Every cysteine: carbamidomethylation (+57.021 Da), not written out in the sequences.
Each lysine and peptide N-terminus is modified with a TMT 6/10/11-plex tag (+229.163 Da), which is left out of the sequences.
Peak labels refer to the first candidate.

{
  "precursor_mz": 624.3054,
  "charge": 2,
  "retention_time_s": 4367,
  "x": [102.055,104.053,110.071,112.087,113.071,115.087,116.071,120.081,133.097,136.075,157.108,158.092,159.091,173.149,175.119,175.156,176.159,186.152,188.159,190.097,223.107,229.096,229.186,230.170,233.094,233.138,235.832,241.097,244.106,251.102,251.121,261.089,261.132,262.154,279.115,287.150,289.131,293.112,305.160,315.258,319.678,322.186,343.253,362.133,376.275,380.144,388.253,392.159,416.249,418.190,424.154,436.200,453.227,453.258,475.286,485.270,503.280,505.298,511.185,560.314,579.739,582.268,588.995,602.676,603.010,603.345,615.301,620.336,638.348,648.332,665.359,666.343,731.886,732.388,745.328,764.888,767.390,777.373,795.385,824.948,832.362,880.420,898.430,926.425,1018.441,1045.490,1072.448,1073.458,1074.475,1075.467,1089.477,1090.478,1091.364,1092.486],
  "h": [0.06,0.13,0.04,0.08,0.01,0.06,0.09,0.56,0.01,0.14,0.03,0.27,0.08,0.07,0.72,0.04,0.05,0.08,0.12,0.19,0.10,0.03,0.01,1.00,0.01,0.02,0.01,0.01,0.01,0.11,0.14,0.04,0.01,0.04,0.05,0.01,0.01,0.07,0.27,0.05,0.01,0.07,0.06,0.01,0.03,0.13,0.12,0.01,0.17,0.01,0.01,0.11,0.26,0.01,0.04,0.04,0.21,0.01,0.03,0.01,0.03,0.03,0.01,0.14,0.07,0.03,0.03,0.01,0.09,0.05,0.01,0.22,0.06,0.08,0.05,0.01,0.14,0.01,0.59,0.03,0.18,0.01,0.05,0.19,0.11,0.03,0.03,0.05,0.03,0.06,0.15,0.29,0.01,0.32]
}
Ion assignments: 175.119 y1, 322.186 y2, 453.227 y3, 582.268 y4, 745.328 y5, 832.362 y6, 416.249 b1, 503.280 b2, 666.343 b3, 795.385 b4, 926.425 b5, 157.108 y1-18, 158.092 y1-17, 305.160 y2-17, 436.200 y3-17, 485.270 b2-18, 648.332 b3-18, 777.373 b4-18, 388.253 a1, 475.286 a2, 638.348 a3, 767.390 a4, 898.430 a5, 615.301 p-18^2+, 223.107 int(SY-28), 233.094 int(EM-28), 251.102 int(SY), 251.121 int(MF-28), 261.089 int(EM), 279.115 int(MF), 293.112 int(YE), 362.133 int(SYE-18), 380.144 int(SYE), 424.154 int(YEM), 511.185 int(SYEM), 102.055 imm E, 104.053 imm M, 112.087 imm R-17, 120.081 imm F, 136.075 imm Y, 159.091 imm W, 230.170 tag ion
Proposed sequence: WSYEMFR
Assignment confidence: 99%
Chemical formula: C56[13C]4H83N12[15N]O14S | Calculated mass: 1246.6008 Da | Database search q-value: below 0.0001

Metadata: The sample was prepared from Mus musculus. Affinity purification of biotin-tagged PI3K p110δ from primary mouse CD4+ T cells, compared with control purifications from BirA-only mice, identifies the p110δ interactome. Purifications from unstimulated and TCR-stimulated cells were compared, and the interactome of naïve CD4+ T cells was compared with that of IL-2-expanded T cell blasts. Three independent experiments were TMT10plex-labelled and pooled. Conditions of this sample: material: CD4+ T cell blasts; extract: streptavidin affinity purification; mixed: p110δ-AviTag vs control pull-down, unstimulated vs TCR-stimulated. The protein sample was treated with trypsin for digestion. Instrument: Q Exactive Plus, HCD.